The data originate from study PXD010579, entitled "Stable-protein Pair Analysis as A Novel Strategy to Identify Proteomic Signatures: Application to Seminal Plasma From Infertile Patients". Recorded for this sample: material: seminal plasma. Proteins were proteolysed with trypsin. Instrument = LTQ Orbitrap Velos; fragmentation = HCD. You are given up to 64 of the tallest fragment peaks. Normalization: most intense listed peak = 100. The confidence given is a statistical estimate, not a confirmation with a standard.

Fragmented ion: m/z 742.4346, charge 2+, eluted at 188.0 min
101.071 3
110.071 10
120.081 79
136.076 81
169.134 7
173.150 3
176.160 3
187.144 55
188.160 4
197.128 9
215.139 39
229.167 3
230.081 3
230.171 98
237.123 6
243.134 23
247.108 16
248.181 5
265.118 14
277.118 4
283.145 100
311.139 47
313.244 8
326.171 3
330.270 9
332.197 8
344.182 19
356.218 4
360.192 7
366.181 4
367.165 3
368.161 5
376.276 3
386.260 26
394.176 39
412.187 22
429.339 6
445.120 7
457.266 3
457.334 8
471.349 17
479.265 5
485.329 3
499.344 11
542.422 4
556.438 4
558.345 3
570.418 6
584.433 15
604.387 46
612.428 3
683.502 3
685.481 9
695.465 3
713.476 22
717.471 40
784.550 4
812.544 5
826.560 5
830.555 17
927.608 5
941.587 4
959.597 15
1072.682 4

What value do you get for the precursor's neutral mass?
1482.855 Da, from (m/z − 1.00728) × 2.

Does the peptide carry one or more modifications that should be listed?
Yes, the peptide carries a TMT 6/10/11-plex tag on K8.

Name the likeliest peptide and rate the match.
1. FYTIEILK[TMT6plex]VE (prob. 0.99)

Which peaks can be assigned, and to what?
283.15 a2 | 230.17 intact tag | 136.08 Y immonium | 120.08 F immonium | 187.14 TI-CO internal | 311.14 b2 | 604.39 y3 | 717.47 y4 | 215.14 TI internal | 394.18 b3-H2O | 243.13 IE internal | 713.48 EILK[TMT6plex] internal | 412.19 b3 | 344.18 TIE internal | 471.35 LK[TMT6plex] internal | 830.56 y5 | 247.11 YT-H2O internal | 959.60 y6 | 584.43 ILK[TMT6plex] internal | 265.12 YT internal | 197.13 TI-H2O internal | 457.33 K[TMT6plex]V internal | 570.42 LK[TMT6plex]V internal | 237.12 YT-CO internal | 429.34 K[TMT6plex]V-CO internal | 812.54 y5-H2O | 1072.68 y7 | 941.59 y6-H2O | 356.22 IEI internal | 683.50 ILK[TMT6plex]V internal | 326.17 TIE-H2O internal | 457.27 TIEI internal

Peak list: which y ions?
y3, y4, y5, y6 and y7.

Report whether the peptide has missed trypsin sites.
1, namely after K8.